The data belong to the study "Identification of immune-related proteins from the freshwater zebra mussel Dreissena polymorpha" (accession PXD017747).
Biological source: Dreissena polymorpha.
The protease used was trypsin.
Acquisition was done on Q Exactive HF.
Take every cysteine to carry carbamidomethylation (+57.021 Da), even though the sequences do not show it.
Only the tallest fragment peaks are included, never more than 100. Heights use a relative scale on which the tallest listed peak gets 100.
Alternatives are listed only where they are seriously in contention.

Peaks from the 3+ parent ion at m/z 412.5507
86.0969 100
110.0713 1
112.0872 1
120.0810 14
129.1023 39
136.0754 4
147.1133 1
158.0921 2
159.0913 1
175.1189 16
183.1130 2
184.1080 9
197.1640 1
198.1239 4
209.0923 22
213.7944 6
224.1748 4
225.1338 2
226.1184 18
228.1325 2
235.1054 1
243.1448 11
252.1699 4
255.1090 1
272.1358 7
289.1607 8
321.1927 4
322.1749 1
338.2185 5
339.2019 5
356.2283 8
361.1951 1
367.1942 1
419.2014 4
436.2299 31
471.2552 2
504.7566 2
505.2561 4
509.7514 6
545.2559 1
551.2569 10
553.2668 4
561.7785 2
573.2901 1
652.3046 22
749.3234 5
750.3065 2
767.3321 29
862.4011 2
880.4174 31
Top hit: INKLDTDFNR
Certainty: 99%
Mods: none
Theoretical neutral mass: 1234.6306 Da
Precursor mass error: -0.3 ppm
Bond coverage: 9 of 9
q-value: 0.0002
Stretches of unproven order: none
Peak labels:
  86.0969 L/I immonium
  112.0872 R-NH3 immonium
  120.0810 F immonium
  158.0921 y1-NH3
  175.1189 y1
  228.1325 b2
  243.1448 internal-NK
  272.1358 y2-NH3
  289.1607 y2
  338.2185 b3-H2O
  339.2019 b3-NH3
  356.2283 b3
  419.2014 y3-NH3
  436.2299 y3
  471.2552 internal-NKLD
  504.7566 y8^2
  551.2569 y4
  553.2668 y9-NH3^2
  561.7785 y9^2
  652.3046 y5
  749.3234 y6-H2O
  750.3065 y6-NH3
  767.3321 y6
  862.4011 y7-H2O
  880.4174 y7